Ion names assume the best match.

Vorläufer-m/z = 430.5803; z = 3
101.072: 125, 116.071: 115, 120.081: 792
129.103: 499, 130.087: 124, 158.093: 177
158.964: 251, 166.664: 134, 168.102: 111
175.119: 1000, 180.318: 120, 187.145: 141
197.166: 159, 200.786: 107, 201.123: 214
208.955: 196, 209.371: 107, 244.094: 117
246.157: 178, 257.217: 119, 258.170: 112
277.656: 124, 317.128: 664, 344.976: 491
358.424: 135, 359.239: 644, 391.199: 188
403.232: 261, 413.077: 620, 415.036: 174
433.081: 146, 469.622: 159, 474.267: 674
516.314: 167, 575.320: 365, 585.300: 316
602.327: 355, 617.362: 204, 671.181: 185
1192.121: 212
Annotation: {"y1 +R": 175.119, "y2 +A": 246.157, "y3 +I": 359.239, "y4 +D": 474.267, "y5 +Q": 602.327, "b3 +KFD": 391.199, "b5 +AL": 575.320, "y1-NH3": 158.093, "y5-NH3": 585.300, "int QD": 244.094, "imm(Q)": 101.072, "imm(F)": 120.081}
First choice: KFDALIQDIAR (confidence 99%)
PTMs: none; Monoisotopic mass: 1288.7139 Da; Precursor mass error: +4.0 ppm; Matched intensity: 45%; Bonds covered: 7 of 10; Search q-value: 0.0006; From protein: PDZ domain-containing protein (HMPREF9195_01421, A0AA87TGD0); Location: 138-148; Neutral mass: 1288.719 Da; Order not shown by the fragments: K1-D3, A4-L5

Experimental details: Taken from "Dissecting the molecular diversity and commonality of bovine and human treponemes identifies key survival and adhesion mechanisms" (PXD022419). Proteins were digested with trypsin. Analysis was carried out on Q Exactive.